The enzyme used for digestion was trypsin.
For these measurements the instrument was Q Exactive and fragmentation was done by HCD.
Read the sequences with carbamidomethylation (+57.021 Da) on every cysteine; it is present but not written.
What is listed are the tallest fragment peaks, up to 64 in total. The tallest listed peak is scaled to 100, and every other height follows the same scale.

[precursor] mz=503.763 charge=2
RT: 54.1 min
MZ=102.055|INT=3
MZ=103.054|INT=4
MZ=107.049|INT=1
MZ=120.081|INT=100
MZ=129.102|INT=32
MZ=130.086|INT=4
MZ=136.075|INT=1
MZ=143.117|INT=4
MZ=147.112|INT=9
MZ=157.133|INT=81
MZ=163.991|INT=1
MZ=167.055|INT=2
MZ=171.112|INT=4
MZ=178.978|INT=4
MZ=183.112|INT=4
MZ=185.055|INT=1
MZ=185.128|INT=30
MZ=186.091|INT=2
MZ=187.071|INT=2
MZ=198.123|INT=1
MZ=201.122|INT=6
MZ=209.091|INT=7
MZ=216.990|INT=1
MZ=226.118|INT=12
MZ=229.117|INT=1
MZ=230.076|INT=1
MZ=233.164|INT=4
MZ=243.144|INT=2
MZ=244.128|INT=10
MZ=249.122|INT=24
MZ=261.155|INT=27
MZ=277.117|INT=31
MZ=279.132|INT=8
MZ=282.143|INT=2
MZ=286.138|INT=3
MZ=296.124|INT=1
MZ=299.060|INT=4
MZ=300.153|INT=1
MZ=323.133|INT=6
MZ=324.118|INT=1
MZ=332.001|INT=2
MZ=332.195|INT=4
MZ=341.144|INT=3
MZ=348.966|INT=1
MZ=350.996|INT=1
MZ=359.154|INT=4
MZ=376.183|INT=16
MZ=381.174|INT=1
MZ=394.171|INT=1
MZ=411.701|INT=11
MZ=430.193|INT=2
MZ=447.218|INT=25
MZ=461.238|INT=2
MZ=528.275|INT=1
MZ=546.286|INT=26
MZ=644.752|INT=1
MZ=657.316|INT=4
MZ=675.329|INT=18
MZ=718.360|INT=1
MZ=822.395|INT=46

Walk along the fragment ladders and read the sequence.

With m/z 503.763 and charge 2+, the precursor has a neutral mass of 1005.511 Da.

The y-ion series, read from the C-terminus, with a start of 19.018 (water plus a proton):
y1 147.112: +128.094 = K
y2 261.155: +114.043 = N
y3 376.183: +115.028 = D
y4 447.218: +71.035 = A
y5 546.286: +99.068 = V
y6 675.329: +129.043 = E
y7 822.395: +147.066 = F
How far from the last y ion to MH+? 184.12 = tentatively A + L/I, order unknown

The b-ion series, read from the N-terminus, with a start of 1.007 (one proton):
b2 185.128: +184.121 = tentatively A + L/I, order unknown
b3 332.195: +147.067 = F
b4 461.238: +129.043 = E

Putting the steps together: [gap 184.121]FEVADNK. This is not a full sequence.

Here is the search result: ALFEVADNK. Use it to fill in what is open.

184.121 = AL (calculated 184.121)
The whole peptide comes to 1005.513 Da, against 1005.511 measured.

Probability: 0.99
Fragment matches: imm F 120.081, a2+ 157.133, y7+ 822.395, y1-H2O+ 129.102, internal FE 277.117, b2+ 185.128, y2+ 261.155, y5+ 546.286, y4+ 447.218, internal FE-CO 249.122, y6+ 675.329, y3+ 376.183, y7++ 411.701, y2-NH3+ 244.128, y1+ 147.112, internal EV-CO 201.122, y3-NH3+ 359.154, b3+ 332.195, internal VA 171.112, y1-NH3+ 130.086, internal VA-CO 143.117, y6-H2O+ 657.316, internal VAD 286.138, imm E 102.055, internal AD 187.071, b4+ 461.238, internal EVA-H2O 282.143, y4-NH3+ 430.193, y2-H2O+ 243.144, internal DN 230.076, internal EV 229.117, internal EVA 300.153, y5-H2O+ 528.275